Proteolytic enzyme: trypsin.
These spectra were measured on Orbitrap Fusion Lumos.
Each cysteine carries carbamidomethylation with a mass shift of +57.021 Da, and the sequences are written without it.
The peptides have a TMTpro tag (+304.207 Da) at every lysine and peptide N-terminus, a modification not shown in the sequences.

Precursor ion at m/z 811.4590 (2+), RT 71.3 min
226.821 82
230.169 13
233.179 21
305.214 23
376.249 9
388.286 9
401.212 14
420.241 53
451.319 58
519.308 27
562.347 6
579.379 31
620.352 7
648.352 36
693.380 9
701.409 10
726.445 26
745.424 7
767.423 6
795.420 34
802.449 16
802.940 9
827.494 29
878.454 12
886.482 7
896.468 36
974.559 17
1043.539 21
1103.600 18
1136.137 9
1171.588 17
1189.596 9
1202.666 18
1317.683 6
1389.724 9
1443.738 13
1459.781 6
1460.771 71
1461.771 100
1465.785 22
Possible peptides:
1. DVEFTFQK	0.99
Formula: C63[13C]14H118N12[15N]4O21 | Precursor error: +1.6 ppm | Cleavages seen: 7 of 7 | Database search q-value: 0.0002 | Stretches of unproven order: none
Annotated peaks: 451.319 [y1], 579.379 [y2], 726.445 [y3], 827.494 [y4], 974.559 [y5], 1103.600 [y6], 1202.666 [y7], 420.241 [b1], 519.308 [b2], 648.352 [b3], 795.420 [b4], 896.468 [b5], 1043.539 [b6], 1171.588 [b7], 562.347 [y2-NH3], 878.454 [b5-H2O], 620.352 [a3], 767.423 [a4], 802.449 [parent-H2O++], 802.940 [parent-NH3++], 305.214 [cleaved tag]